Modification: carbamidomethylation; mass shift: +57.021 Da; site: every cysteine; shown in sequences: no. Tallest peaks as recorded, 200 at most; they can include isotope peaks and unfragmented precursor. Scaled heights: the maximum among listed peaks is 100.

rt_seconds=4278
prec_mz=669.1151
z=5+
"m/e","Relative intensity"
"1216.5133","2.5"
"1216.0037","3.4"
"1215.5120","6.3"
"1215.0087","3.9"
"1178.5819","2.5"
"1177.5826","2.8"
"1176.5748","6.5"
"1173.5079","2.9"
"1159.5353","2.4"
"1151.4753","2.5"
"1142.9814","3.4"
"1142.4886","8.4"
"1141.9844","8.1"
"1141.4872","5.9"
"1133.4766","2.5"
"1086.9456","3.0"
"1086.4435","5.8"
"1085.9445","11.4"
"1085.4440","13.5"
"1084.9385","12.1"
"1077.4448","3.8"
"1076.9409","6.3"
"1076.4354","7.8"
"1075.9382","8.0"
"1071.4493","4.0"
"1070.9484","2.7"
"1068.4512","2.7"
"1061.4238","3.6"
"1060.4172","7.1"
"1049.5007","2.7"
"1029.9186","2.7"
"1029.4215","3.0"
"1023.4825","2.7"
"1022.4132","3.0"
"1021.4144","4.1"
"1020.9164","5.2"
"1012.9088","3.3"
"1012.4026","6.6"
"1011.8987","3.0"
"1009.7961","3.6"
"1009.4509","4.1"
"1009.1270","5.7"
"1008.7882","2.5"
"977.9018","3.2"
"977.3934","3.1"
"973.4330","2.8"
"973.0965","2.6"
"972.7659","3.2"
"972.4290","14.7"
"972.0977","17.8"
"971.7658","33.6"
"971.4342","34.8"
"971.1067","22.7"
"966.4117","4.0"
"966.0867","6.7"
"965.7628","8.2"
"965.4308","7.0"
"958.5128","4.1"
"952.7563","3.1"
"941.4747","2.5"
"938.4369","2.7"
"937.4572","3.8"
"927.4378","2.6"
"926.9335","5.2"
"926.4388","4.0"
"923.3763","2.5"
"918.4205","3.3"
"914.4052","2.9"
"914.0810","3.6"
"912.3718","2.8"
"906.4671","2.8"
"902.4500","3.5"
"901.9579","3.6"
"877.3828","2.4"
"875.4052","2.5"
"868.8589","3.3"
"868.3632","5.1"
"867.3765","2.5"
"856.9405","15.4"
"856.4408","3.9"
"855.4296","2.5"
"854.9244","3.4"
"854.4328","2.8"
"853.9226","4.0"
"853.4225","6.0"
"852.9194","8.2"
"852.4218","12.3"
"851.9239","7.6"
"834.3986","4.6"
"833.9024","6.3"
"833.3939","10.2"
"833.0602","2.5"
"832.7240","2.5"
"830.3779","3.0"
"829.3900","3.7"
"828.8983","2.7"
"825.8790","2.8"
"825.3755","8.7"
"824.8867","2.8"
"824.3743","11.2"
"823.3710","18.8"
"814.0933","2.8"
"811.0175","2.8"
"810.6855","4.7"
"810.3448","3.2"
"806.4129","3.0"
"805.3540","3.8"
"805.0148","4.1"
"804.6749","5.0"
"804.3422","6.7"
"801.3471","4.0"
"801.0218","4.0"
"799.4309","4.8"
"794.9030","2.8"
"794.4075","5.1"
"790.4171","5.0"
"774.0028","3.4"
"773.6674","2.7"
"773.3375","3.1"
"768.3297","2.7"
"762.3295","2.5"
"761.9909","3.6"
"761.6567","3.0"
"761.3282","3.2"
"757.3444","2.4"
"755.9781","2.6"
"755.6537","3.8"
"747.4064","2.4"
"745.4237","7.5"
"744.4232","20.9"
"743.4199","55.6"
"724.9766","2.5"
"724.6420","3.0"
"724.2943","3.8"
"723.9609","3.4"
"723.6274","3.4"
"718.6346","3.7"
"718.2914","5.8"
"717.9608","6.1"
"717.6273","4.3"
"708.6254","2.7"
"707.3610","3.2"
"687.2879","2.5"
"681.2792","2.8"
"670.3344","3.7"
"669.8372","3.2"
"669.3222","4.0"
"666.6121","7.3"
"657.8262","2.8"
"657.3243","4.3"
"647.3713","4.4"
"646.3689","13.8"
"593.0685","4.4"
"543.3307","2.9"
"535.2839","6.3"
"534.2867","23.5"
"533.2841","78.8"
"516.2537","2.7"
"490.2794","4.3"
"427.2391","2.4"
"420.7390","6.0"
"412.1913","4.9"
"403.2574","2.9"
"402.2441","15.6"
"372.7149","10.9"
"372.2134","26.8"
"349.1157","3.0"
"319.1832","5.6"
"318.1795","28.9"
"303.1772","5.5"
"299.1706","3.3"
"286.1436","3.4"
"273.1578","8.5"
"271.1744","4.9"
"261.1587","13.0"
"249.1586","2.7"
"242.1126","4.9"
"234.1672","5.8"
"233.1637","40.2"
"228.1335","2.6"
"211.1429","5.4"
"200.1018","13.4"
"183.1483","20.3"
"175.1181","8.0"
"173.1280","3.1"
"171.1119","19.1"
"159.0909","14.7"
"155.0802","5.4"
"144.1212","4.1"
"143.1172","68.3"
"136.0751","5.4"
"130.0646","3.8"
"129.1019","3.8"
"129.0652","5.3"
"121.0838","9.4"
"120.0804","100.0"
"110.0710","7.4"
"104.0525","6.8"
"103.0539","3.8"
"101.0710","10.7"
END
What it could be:
1) GIFLGDDEWRETAWGASHHSMSQPIMVQR (99%)
Molecular formula: C146H217N43O44S2; Error: -3.4 ppm; Cleavages seen: 15 of 28; Neutral mass: 3340.539 Da; Order not fixed by the main ion series: G1-I2, G5-D7, E8-A13, G15-H18, S20-M21, S22-Q23
Marked peaks: 175.1181 is y1 | 303.1772 is y2 | 402.2441 is y3 | 533.2841 is y4 | 646.3689 is y5 | 743.4199 is y6 | 372.2134 is y6^2 | 958.5128 is y8 | 1176.5748 is y10 | 657.3243 is y11^2 | 833.3939 is y15^2 | 926.4388 is y16^2 | 875.4052 is y22^3 | 971.1067 is y25^3 | 1008.7882 is y26^3 | 171.1119 is b2 | 318.1795 is b3 | 516.2537 is y4-NH3 | 941.4747 is y8-NH3 | 824.8867 is y15-NH3^2 | 830.3779 is b14-NH3^2 | 143.1172 is a2 | 129.0652 is internal GA | 183.1483 is internal PI-CO | 211.1429 is internal PI | 228.1335 is internal VQ | 233.1637 is internal IF-CO | 261.1587 is internal IF | 101.0710 is imm. Q | 104.0525 is imm. M | 110.0710 is imm. H | 120.0804 is imm. F | 159.0909 is imm. W | 121.0838 is imm. F M+1 | 144.1212 is a2 M+1 | 234.1672 is internal IF-CO M+1 | 319.1832 is b3 M+1 | 372.7149 is y6^2 M+1 | 534.2867 is y4 M+1 | 647.3713 is y5 M+1 | 657.8262 is y11^2 M+1 | 744.4232 is y6 M+1 | 745.4237 is y6 M+2 | 833.9024 is y15^2 M+1 | 834.3986 is y15^2 M+2 | 926.9335 is y16^2 M+1 | 927.4378 is y16^2 M+2 | 971.4342 is y25^3 M+1 | 971.7658 is y25^3 M+2 | 972.0977 is y25^3 M+3 | 1009.1270 is y26^3 M+1 | 1177.5826 is y10 M+1 | 1178.5819 is y10 M+2

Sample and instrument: The sample under study is from Homo sapiens. Recorded for this sample: extract: whole proteome; method: triplex SILAC (light/medium/heavy), basic reversed-phase fractionation, Q Exactive; silac mix: light lenalidomide 1 uM, medium lenalidomide 10 uM, heavy DMSO; fraction: 19. The digestion used trypsin. The technique used to fragment the peptides was HCD.